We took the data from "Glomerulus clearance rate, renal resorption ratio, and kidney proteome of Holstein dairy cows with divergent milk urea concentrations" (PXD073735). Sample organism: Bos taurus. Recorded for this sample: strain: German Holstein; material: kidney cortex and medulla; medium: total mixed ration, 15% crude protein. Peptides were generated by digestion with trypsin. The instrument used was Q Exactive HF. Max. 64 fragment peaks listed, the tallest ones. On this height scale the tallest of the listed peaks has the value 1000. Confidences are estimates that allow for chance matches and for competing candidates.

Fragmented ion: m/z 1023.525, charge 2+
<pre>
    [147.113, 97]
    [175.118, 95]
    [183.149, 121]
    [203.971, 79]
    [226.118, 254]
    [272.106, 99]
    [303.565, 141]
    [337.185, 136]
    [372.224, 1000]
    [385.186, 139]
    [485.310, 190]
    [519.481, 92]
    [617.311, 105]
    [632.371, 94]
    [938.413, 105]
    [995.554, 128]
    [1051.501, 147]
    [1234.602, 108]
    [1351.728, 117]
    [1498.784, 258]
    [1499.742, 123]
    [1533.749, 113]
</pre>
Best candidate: LPC(pam)YFENLLSYFLPQK, very high, 99%
Modifications: propionamide on C3; Calculated mass: 2045.0332 Da; Matched intensity: 76%; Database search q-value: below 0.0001; Observed mass: 2045.035 Da; Residues whose order the peaks leave open: L1-C3, E6-N7, L9-Y11, P14-Q15
Fragment annotation:
147.113: y1
372.224: y3
485.310: y4
632.371: y5
995.554: y8
1351.728: y11
1498.784: y12
385.186: b3
938.413: b7
1051.501: b8
1234.602: b10-NH3
183.149: a2
226.118: internal-PQ
272.106: internal-PC(pam)